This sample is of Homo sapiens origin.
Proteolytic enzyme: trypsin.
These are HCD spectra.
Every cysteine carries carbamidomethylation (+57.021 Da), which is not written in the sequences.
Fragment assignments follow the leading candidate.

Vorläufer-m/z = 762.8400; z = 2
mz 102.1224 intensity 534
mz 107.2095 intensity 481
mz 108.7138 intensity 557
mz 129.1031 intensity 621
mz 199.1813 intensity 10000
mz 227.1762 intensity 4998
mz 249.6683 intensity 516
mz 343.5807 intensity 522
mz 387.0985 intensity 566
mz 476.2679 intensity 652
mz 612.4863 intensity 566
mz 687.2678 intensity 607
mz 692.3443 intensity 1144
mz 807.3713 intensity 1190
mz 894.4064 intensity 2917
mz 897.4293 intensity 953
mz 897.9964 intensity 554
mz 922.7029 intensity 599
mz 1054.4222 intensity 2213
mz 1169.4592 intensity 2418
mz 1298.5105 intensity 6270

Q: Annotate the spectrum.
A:
mz,ion
476.2679,y4
692.3443,y6 +SE
807.3713,y7 +N[Deamidated]
894.4064,y8 +S
1054.4222,y9 +C
1169.4592,y10 +D
1298.5105,y11 +E
227.1762,b2 +II
129.1031,y1-H2O
199.1813,a2

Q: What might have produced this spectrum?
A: IIEDCSN[Deamidated]SEDTIK (confidence 0.99)